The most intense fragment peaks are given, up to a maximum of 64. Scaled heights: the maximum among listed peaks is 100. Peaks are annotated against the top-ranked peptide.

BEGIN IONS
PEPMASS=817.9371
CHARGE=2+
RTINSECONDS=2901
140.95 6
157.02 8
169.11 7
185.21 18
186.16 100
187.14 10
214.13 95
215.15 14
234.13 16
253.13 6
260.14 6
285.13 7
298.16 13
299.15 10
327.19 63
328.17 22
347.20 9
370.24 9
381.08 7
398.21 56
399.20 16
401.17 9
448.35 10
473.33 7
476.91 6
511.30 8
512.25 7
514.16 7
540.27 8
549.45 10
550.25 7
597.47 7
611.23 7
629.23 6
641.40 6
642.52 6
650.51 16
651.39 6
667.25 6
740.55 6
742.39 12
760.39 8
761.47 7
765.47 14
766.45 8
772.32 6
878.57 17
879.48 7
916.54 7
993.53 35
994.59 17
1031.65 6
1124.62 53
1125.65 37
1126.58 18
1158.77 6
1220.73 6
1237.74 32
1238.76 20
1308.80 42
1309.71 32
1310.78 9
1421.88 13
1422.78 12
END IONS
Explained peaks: {"234.13": "y2 +SK", "347.20": "y3 +I", "448.35": "y4 +T", "549.45": "y5 +T", "650.51": "y6 +T", "765.47": "y7 +D", "878.57": "y8 +I", "993.53": "y9 +D", "1124.62": "y10 +M", "1237.74": "y11 +I", "1308.80": "y12 +A", "1421.88": "y13 +I", "214.13": "b2 +NV", "327.19": "b3 +I", "398.21": "b4 +A", "511.30": "b5 +I", "1220.73": "y11-NH3", "740.55": "b7-NH3", "186.16": "a2", "370.24": "a4", "399.20": "b4 isotope", "651.39": "y6 isotope", "766.45": "y7 isotope", "879.48": "y8 isotope", "994.59": "y9 isotope", "1125.65": "y10 isotope", "1238.76": "y11 isotope", "1309.71": "y12 isotope", "1422.78": "y13 isotope"}
Putative peptide: NVIAIMDIDTTTISK
Conf.: high
Not ruled out: n/a
PTMs: none
Molecular formula: C70H123N17O25S
Precursor error: -0.0 ppm
Explained intensity: 72%
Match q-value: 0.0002
Species: Ruminiclostridium cellulolyticum
Neutral mass: 1633.860 Da
Order taken from the database: N1-V2, S14-K15

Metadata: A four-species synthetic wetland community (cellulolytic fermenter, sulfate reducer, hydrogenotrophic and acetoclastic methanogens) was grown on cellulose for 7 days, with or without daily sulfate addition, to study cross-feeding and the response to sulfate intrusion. Conditions of this sample: organism: Ruminiclostridium cellulolyticum + Desulfovibrio vulgaris + Methanospirillum hungatei + Methanosaeta concilii; strain: H10 + Hildenborough + JF-1 + GP6; material: cells (quad-culture cell pellet); medium: modified VM medium with 10 g/L cellulose. Digest: trypsin. For these measurements the instrument was LTQ Orbitrap Elite and fragmentation was done by HCD. MS2 resolution: low (0.5 m/z tolerance).